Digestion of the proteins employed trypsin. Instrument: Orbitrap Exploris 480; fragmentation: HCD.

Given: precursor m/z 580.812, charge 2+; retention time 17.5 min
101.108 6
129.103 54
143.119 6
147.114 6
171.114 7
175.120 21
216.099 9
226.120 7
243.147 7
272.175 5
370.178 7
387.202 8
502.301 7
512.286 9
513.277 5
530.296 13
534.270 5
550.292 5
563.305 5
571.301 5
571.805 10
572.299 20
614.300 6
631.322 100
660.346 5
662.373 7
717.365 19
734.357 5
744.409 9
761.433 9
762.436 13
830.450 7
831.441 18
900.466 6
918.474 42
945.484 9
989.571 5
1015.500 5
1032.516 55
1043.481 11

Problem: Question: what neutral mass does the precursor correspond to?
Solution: It is 1159.609 Da, since (m/z − 1.00728) × 2 gives that value.

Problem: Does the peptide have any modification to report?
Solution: None to report.

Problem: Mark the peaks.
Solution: 175.12 = y1 | 387.20 = y3 | 534.27 = y4 | 631.32 = y5 | 744.41 = y6 | 831.44 = y7 | 918.47 = y8 | 1032.52 = y9 | 243.15 = b2 | 530.30 = b5 | 370.18 = y3-NH3 | 614.30 = y5-NH3 | 900.47 = y8-H2O | 226.12 = b2-NH3 | 512.29 = b5-H2O | 101.11 = a1 | 502.30 = a5 | 571.81 = precursor-H2O++ | 572.30 = precursor-NH3++

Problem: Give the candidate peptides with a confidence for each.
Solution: KNSSIPFPDR
Confidence: 0.99